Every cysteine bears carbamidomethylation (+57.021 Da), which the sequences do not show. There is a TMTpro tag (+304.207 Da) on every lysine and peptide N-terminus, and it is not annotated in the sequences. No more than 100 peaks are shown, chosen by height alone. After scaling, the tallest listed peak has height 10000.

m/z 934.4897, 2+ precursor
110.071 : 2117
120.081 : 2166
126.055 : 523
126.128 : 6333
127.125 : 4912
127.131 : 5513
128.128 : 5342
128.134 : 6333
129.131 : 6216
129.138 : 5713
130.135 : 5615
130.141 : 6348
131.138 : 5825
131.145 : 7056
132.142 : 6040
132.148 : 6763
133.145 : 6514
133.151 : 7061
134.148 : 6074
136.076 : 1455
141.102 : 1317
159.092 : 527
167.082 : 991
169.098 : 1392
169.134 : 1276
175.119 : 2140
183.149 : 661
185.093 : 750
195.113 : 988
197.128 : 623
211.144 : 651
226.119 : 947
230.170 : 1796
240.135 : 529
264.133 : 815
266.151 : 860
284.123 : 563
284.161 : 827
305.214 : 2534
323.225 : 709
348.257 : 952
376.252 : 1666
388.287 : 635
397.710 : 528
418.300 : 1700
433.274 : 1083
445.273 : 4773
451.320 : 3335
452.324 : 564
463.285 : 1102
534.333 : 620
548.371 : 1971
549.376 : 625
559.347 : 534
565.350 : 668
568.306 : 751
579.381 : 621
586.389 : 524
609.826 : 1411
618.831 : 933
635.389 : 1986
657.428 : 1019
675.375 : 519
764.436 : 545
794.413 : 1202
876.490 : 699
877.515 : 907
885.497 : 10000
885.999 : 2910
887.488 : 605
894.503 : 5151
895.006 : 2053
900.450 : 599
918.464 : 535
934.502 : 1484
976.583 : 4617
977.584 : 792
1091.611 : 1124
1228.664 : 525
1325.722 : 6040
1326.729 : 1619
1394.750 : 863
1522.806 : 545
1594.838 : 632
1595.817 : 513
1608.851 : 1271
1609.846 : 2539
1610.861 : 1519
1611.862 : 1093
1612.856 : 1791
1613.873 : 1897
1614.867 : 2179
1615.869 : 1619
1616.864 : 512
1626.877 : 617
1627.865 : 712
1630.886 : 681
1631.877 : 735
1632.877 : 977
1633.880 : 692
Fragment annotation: 175.119 y1 +R | 635.389 y5 | 764.436 y6 +E | 877.515 y7 +L | 976.583 y8 +V | 1091.611 y9 +D | 1228.664 y10 +H | 1325.722 y11 +P | 376.252 b1 +A | 1394.750 y12-H3PO4 | 445.273 b2-H3PO4 | 794.413 b5-H3PO4 | 568.306 b8-H3PO4(2+) | 618.831 b9-H3PO4(2+) | 675.375 b10-H3PO4(2+) | 348.257 a1 | 885.497 precursor-H3PO4(2+) | 110.071 immonium H | 120.081 immonium F | 305.214 whole tag | 126.128 reporter ion | 127.125 reporter ion | 127.131 reporter ion | 128.128 reporter ion | 128.134 reporter ion | 129.131 reporter ion | 129.138 reporter ion | 130.135 reporter ion | 130.141 reporter ion | 131.138 reporter ion | 131.145 reporter ion | 132.142 reporter ion | 132.148 reporter ion | 133.145 reporter ion | 133.151 reporter ion | 134.148 reporter ion | 885.999 precursor-H3PO4(2+) iso1 | 977.584 y8 iso1 | 1326.729 y11 iso1
Putative peptide: AS(ph)PHDVLETIFVR (near certain, 99%)
PTMs: phosphorylation on S2 | Calculated monoisotopic mass: 1866.9566 Da | Cleavages seen: 9 of 12 | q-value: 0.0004 | Protein: Autophagy-related protein 13 (ATG13, O75143) | Organism: Homo sapiens | Measured neutral mass: 1866.965 Da | Order taken from the database: T9-V12

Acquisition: The sample comes from Homo sapiens. Recorded for this sample: strain: HEC-50B; material: cells; time: 12 days culture; extract: phosphopeptides (Fe-NTA enrichment); mixed conditions: wild type and MAPK14 knockout, 2D monolayer and 3D spheroid; fraction: 1. The proteins had been digested by trypsin. The instrument was Orbitrap Exploris 480, and the fragmentation method was HCD.